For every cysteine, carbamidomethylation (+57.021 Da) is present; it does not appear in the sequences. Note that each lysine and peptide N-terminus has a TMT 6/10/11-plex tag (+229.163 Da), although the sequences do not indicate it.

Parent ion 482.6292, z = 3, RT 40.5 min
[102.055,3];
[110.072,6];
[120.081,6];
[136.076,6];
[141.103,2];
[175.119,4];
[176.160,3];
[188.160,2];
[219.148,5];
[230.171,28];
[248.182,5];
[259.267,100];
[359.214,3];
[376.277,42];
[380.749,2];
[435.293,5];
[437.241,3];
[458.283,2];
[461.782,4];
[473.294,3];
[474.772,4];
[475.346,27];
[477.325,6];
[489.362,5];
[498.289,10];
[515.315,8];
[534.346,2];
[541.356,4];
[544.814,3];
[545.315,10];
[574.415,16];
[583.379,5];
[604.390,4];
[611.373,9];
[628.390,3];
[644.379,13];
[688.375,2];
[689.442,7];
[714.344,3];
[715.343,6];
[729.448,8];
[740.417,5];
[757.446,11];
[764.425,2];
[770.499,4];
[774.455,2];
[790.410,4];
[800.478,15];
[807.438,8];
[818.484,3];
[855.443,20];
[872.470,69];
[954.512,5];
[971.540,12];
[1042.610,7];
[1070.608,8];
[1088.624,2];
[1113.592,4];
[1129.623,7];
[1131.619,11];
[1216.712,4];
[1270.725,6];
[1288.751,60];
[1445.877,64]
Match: ERIEDVVK
Confidence: near certain, 99%
Modified residues: only the fixed ones
Chemical formula: C58[13C]8H114N14[15N]2O19
Theoretical neutral mass: 1444.8655 Da
Precursor error: +0.2 ppm
Matched intensity: 52%
Protein: N-acetyldiaminopimelate deacetylase (ykuR, O34916)
Position in protein: 262-269
Organism: Bacillus subtilis
Matched peaks:
| m/z | ion |
|---|---|
| 376.277 | y1 |
| 475.346 | y2 |
| 574.415 | y3 |
| 689.442 | y4 |
| 818.484 | y5 |
| 359.214 | b1 |
| 515.315 | b2 |
| 757.446 | b4 |
| 872.470 | b5 |
| 971.540 | b6 |
| 1070.608 | b7 |
| 800.478 | y5-18 |
| 498.289 | b2-17 |
| 611.373 | b3-17 |
| 740.417 | b4-17 |
| 855.443 | b5-17 |
| 954.512 | b6-17 |
| 729.448 | a4 |
| 1042.610 | a7 |
| 1445.877 | parent |
| 102.055 | imm(E) |
| 230.171 | cleaved tag |

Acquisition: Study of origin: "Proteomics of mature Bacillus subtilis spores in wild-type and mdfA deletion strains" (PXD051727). Species sampled: Bacillus subtilis PY79. Conditions of this sample: strain: PY79; material: mature spores; extract: high pH reversed-phase peptide fraction; fraction: 3. The peptides come from proteins digested with trypsin. Acquired on Orbitrap Fusion.